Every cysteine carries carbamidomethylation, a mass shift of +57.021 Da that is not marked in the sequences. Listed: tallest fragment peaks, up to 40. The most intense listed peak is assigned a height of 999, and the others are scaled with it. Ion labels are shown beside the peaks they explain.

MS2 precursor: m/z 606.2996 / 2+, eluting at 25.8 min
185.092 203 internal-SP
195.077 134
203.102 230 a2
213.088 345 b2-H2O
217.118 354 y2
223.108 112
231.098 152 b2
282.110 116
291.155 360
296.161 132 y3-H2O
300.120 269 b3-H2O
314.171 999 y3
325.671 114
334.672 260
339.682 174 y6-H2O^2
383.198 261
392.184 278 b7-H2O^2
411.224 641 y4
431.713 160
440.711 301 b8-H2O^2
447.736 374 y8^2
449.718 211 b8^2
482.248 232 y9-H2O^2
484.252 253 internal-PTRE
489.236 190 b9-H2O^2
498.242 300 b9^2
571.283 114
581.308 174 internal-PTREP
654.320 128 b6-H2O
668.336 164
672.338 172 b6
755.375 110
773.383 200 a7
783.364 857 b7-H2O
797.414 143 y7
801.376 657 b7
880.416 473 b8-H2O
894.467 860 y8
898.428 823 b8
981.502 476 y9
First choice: ETSPTREPPPT (prob. 99%)
Modifications: none
Monoisotopic mass: 1210.5830 Da
Precursor mass error: +1.4 ppm
Explained intensity: 85%
Cleavages seen: 7 of 10
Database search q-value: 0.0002

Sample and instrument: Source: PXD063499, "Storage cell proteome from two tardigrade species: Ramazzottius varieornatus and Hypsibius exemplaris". The study covers Ramazzottius varieornatus and Hypsibius exemplaris. Recorded for this sample: material: storage cells; treatment: starved 48 h. Proteins were subjected to digestion with trypsin. The fragmentation method was HCD, and the measurements were made on Orbitrap Exploris 480.